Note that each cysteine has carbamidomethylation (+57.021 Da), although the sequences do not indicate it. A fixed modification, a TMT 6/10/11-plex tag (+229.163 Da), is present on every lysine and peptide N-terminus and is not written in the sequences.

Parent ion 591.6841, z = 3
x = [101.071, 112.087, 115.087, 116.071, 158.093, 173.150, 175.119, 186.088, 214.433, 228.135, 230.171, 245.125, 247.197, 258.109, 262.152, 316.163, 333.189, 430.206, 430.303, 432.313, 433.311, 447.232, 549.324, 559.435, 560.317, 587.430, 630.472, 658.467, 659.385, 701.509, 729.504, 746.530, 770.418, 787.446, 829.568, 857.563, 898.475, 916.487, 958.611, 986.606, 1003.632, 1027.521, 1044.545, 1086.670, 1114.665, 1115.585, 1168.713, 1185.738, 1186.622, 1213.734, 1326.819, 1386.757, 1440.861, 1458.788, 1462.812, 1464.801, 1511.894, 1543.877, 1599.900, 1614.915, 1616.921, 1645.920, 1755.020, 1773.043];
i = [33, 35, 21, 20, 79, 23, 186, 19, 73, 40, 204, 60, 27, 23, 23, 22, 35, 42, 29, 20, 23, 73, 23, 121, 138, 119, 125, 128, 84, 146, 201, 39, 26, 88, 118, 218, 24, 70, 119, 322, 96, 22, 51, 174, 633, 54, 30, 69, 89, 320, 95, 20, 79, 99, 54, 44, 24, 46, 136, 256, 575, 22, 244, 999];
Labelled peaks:
y1	175.12
y2	262.15
y3	333.19
y4	447.23
y5	560.32
y6	659.39
y7	787.45
y8	916.49
y9	1044.55
y10	1115.59
y11	1186.62
b1	587.43
b2	658.47
b3	729.50
b4	857.56
b5	986.61
b6	1114.67
b7	1213.73
b8	1326.82
b9	1440.86
b10	1511.89
y1-NH3	158.09
y2-NH3	245.13
y3-NH3	316.16
y4-NH3	430.21
y7-NH3	770.42
y8-H2O	898.48
y9-NH3	1027.52
b6-NH3^2	549.32
a1	559.44
a2	630.47
a3	701.51
a4	829.57
a5	958.61
a6	1086.67
a7	1185.74
precursor	1773.04
NA internal	186.09
QV internal	228.14
QE internal	258.11
imm. Q	101.07
imm. R-NH3	112.09
intact tag	230.17
Call: KAAQEQVLNASR, 99%
Modified residues: only the fixed ones; Molecular formula: C70[13C]8H135N21[15N]2O23; Monoisotopic mass: 1772.0310 Da; Precursor error: -0.3 ppm; Intensity explained: 75%; From protein: DnaJ homolog subfamily C member 2 (DNAJC2, Q99543); Species: Homo sapiens; Precursor neutral mass: 1772.030 Da

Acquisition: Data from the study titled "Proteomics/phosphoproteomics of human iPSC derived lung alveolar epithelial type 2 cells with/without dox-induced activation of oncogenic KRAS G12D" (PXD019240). Species of origin: Homo sapiens. Conditions of this sample: strain: iPSC line with NKX2-1 GFP and SFTPC tdTomato reporters; material: iPSC-derived alveolar epithelial type 2 cells; genotype: doxycycline-inducible KRAS G12D in AAVS1; extract: whole proteome; tmt mix: doxycycline vs vehicle. Digestion: trypsin. MS/MS acquired on Q Exactive HF-X. Charge deconvolution was applied to those fragments whose charge was readable.